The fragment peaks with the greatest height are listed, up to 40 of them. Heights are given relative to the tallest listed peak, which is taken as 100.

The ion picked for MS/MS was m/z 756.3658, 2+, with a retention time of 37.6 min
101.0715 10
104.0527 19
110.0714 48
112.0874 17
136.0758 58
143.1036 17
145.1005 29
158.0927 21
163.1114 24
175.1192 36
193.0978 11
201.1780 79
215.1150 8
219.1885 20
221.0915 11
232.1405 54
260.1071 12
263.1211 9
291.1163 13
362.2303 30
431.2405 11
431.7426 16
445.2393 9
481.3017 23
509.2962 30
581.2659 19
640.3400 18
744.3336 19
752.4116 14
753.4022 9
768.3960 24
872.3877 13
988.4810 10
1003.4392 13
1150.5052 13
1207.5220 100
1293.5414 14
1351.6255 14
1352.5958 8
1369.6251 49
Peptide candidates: {"[iTRAQ8plex]-GFMQYGYEGR": "99%"}
PTMs: an iTRAQ 8-plex tag on the N-terminus
Calculated monoisotopic mass: 1510.7182 Da
Mass error: -0.7 ppm
Cleavages seen: 8 of 9
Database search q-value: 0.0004
Measured neutral mass: 1510.717 Da
Peak annotations:
- y1, 175.1192
- y2, 232.1405
- y5, 581.2659
- y6, 744.3336
- y7, 872.3877
- y8, 1003.4392
- y9, 1150.5052
- b1, 362.2303
- b2, 509.2962
- b3, 640.3400
- b4, 768.3960
- b6, 988.4810
- y1-NH3, 158.0927
- y2-NH3, 215.1150
- a2, 481.3017
- int(YG-CO), 193.0978
- int(YG), 221.0915
- int(MQ), 260.1071
- imm(Q), 101.0715
- imm(M), 104.0527
- imm(R-NH3), 112.0874
- imm(Y), 136.0758

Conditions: Sample from Capra hircus. Experimental condition: strain: Anhui white goat; material: ovary; itraq mix: prepubertal and pubertal ovaries. The digestion used trypsin. Run on Q Exactive HF.